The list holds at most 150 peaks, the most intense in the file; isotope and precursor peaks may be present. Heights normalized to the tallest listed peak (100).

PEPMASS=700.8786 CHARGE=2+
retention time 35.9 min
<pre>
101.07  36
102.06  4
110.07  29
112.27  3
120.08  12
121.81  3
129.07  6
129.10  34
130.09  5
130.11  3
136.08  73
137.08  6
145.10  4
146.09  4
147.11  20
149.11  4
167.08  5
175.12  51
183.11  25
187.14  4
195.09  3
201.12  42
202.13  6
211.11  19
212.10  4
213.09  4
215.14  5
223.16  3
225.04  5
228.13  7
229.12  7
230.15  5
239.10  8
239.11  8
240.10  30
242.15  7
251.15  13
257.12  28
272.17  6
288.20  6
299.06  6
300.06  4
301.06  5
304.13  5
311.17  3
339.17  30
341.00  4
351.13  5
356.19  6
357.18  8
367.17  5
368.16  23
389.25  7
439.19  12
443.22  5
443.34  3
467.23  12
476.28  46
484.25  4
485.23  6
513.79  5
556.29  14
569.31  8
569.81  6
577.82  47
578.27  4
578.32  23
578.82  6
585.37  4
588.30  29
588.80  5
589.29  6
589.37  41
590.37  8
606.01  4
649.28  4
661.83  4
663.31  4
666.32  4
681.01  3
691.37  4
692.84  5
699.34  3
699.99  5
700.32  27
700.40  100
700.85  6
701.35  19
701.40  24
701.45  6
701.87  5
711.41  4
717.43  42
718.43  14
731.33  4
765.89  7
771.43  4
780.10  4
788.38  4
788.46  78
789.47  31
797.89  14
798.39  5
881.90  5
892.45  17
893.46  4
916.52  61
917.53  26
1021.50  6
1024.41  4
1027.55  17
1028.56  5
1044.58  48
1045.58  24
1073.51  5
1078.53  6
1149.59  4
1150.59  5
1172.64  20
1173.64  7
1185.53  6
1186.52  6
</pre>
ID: EVQQQAQLSTIR (prob. 99%)
Modifications: none
Chemical formula: C58H101N19O21
Precursor mass error: +0.5 ppm
Matched intensity: 51%
Bond coverage: 10 of 11
From protein: Eukaryotic translation initiation factor 3 subunit L (EIF3L, Q9Y262)
Protein positions: 450-461
Organism: Homo sapiens
Fragment assignments: 175.12 [y1], 288.20 [y2], 389.25 [y3], 476.28 [y4], 589.37 [y5], 717.43 [y6], 788.46 [y7], 916.52 [y8], 1044.58 [y9], 1172.64 [y10], 229.12 [b2], 357.18 [b3], 485.23 [b4], 771.43 [y7-NH3], 1027.55 [y9-NH3], 513.79 [y9-H2O++], 577.82 [y10-H2O++], 211.11 [b2-H2O], 339.17 [b3-H2O], 467.23 [b4-H2O], 666.32 [b6-H2O], 102.06 [a1], 201.12 [a2], 187.14 [TI-CO internal], 215.14 [TI internal], 228.13 [VQ internal], 242.15 [QL internal], 257.12 [QQ internal], 356.19 [VQQ internal], 484.25 [VQQQ internal], 101.07 [imm(Q)], 202.13 [a2 isotope], 578.32 [y10-H2O++ isotope], 578.82 [y10-H2O++ 2nd isotope], 590.37 [y5 isotope], 718.43 [y6 isotope], 789.47 [y7 isotope], 917.53 [y8 isotope], 1028.56 [y9-NH3 isotope], 1045.58 [y9 isotope], 1173.64 [y10 isotope]

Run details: This one is from Homo sapiens. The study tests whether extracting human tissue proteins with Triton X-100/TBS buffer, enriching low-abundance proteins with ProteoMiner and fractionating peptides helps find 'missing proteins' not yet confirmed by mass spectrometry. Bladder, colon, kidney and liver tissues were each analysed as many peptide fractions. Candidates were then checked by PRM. The sample: material: bladder tissue; method: LC-MS/MS, Q Exactive HF. Fragmentation mode: HCD.